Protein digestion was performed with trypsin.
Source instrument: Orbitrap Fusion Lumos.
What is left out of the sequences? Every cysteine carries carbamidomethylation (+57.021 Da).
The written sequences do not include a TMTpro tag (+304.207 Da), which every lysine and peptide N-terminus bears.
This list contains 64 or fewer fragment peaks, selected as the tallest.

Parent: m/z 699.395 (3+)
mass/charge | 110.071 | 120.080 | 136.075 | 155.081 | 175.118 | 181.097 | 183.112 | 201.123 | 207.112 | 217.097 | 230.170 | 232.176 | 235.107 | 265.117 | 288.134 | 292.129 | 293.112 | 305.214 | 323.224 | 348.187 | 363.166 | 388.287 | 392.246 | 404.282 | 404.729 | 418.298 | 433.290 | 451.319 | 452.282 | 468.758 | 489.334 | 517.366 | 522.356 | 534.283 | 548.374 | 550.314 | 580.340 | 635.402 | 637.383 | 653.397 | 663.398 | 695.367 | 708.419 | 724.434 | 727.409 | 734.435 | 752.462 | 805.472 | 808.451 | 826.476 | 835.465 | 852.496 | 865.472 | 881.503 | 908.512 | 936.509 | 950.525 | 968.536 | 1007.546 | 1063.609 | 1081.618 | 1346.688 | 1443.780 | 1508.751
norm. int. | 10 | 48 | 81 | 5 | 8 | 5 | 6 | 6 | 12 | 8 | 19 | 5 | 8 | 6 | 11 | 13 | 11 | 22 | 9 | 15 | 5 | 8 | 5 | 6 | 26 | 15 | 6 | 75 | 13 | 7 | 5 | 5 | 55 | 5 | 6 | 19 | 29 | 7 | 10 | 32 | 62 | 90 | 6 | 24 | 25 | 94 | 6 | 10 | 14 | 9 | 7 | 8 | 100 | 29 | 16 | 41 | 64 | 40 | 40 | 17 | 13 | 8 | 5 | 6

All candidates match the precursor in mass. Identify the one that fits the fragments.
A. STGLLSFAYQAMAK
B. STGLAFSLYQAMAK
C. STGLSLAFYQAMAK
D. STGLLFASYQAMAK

STGLAFSLYQAMAK, option B. Tally of matched b and y ions: 10 for A, 13 for B, 10 for C and 10 for D.

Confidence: 0.99
Peaks accounted for:
734.435  b(5)+
136.075  imm Y
451.319  y(1)+
950.525  b(7)-H2O+
663.398  b(4)+
522.356  y(2)+
120.080  imm F
968.536  b(7)+
653.397  y(3)+
881.503  b(6)+
724.434  y(4)+
305.214  intact tag
550.314  b(3)+
1063.609  b(8)-H2O+
292.129  internal-YQ
1081.618  b(8)+
207.112  internal-FS-CO
852.496  y(5)+
235.107  internal-FS
217.097  internal-FS-H2O
635.402  a(4)+
835.465  y(5)-NH3+
201.123  internal-SL
183.112  internal-SL-H2O
392.246  b(1)+
363.166  internal-YQA
1443.780  b(11)+